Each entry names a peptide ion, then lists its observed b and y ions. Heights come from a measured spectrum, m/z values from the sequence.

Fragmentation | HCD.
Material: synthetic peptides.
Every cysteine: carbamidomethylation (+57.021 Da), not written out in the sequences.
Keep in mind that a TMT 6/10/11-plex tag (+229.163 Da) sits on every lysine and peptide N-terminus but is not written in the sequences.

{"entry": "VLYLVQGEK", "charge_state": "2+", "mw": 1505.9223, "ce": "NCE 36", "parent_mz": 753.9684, "peaks": [[329.24,100,"b1"],[376.28,45,"y1"],[442.32,89,"b2"],[505.32,14,"y2"],[562.34,69,"y3"],[605.39,88,"b3"],[690.40,68,"y4"],[718.47,85,"b4"],[789.47,63,"y5"],[817.54,52,"b5"],[902.55,47,"y6"],[945.60,26,"b6"],[1002.62,7,"b7"],[1065.61,48,"y7"],[1131.66,12,"b8"],[1178.70,51,"y8"]]}

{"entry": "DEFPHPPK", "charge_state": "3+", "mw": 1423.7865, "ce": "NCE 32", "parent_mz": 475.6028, "peaks": [[237.17,18,"y2²⁺"],[285.69,90,"y3²⁺"],[345.20,9,"b1"],[354.22,2,"y4²⁺"],[376.28,43,"y1"],[402.75,2,"y5²⁺"],[428.21,17,"b5²⁺"],[473.33,100,"y2"],[474.24,35,"b2"],[570.38,60,"y3"],[621.31,95,"b3"],[707.44,2,"y4"],[718.36,13,"b4"],[855.42,19,"b5"]]}

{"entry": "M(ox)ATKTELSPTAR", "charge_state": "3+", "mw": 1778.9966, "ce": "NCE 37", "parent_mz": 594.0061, "peaks": [[175.12,89,"y1"],[246.16,5,"y2"],[377.21,8,"b1"],[437.74,5,"y8²⁺"],[444.26,19,"y4"],[453.78,5,"b4²⁺"],[531.29,16,"y5"],[568.82,22,"b6²⁺"],[616.36,65,"y9²⁺"],[625.36,19,"b7²⁺"],[644.37,35,"y6"],[666.89,27,"y10²⁺"],[668.88,30,"b8²⁺"],[702.41,100,"y11²⁺"],[767.93,11,"b10²⁺"],[773.42,19,"y7"],[803.45,8,"b11²⁺"],[874.46,16,"y8"]]}

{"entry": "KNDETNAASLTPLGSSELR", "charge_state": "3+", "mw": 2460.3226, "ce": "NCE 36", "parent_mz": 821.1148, "peaks": [[175.12,15,"y1"],[288.20,21,"y2"],[294.22,2,"b1²⁺"],[351.24,3,"b2²⁺"],[408.75,57,"b3²⁺"],[417.25,1,"y3"],[429.74,11,"y8²⁺"],[473.27,17,"b4²⁺"],[480.26,3,"y9²⁺"],[504.28,3,"y4"],[523.80,15,"b5²⁺"],[580.32,5,"y11²⁺"],[580.82,74,"b6²⁺"],[587.43,3,"b1"],[591.31,4,"y5"],[615.84,6,"y12²⁺"],[616.34,72,"b7²⁺"],[648.33,23,"y6"],[651.36,4,"y13²⁺"],[651.86,64,"b8²⁺"],[695.37,60,"b9²⁺"],[751.91,13,"b10²⁺"],[761.42,14,"y7"],[802.44,16,"b11²⁺"],[816.50,8,"b3"],[823.42,1,"y16²⁺"],[858.47,100,"y8"],[907.51,1,"b13²⁺"],[945.54,4,"b4"],[959.52,32,"y9"],[1046.59,4,"b5"],[1072.60,15,"y10"],[1144.11,4,"b18²⁺"],[1159.63,30,"y11"],[1160.63,22,"b6"],[1230.67,17,"y12"],[1231.67,15,"b7"],[1301.71,8,"y13"],[1302.71,10,"b8"],[1389.74,4,"b9"],[1415.75,4,"y14"],[1502.82,2,"b10"],[1516.80,3,"y15"],[1603.87,2,"b11"],[1645.84,4,"y16"]]}

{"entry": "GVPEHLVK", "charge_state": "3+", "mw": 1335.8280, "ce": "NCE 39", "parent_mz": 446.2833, "peaks": [[287.19,9,"b1"],[363.25,8,"y4²⁺"],[375.21,46,"b5²⁺"],[376.28,52,"y1"],[386.26,70,"b2"],[431.75,3,"b6²⁺"],[475.34,79,"y2"],[483.31,4,"b3"],[588.43,40,"y3"],[612.36,100,"b4"],[725.49,3,"y4"],[749.41,6,"b5"]]}